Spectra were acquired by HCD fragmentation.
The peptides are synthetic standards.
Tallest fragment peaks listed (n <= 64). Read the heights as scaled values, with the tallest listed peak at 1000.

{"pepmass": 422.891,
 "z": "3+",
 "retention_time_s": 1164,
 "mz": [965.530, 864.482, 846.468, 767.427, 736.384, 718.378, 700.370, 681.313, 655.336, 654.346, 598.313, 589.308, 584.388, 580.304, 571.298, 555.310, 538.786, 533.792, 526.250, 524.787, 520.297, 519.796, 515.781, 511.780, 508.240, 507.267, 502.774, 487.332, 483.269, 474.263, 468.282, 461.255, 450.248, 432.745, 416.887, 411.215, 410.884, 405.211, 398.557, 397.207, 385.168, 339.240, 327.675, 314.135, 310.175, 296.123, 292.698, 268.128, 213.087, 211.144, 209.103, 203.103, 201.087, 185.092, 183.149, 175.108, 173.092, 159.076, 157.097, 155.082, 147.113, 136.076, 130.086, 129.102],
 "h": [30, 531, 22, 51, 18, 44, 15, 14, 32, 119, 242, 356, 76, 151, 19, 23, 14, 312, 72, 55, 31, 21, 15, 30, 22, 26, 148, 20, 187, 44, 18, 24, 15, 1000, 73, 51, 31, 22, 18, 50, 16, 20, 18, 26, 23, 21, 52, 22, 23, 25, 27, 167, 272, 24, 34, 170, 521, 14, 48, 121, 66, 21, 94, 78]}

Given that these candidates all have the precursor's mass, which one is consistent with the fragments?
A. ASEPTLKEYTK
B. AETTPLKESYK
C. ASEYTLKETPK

Which one? B, AETTPLKESYK. Matched b and y ions stand at 4 for A, 14 for B and 5 for C.

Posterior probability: 99%
Fragment assignments: y1-18 (129.102) | y1-17 (130.086) | imm(Y) (136.076) | y1 (147.113) | a2 (173.092) | int TT-28 (175.108) | int PL-28 (183.149) | int TT-18 (185.092) | b2 (201.087) | int TT (203.103) | int PL (211.144) | y2 (310.175) | y5^2 (327.675) | int PLK (339.240) | b4-18 (385.168) | y3 (397.207) | precursor-18^3 (416.887) | y7^2 (432.745) | int PLKE (468.282) | y8-18^2 (474.263) | y8^2 (483.269) | y4-18 (508.240) | y9-18^2 (524.787) | y4 (526.250) | y9^2 (533.792) | int PLKES (555.310) | y10-18^2 (589.308) | y10^2 (598.313) | y5 (654.346) | int PLKESY (718.378) | y6 (767.427) | y7-18 (846.468) | y7 (864.482) | y8 (965.530)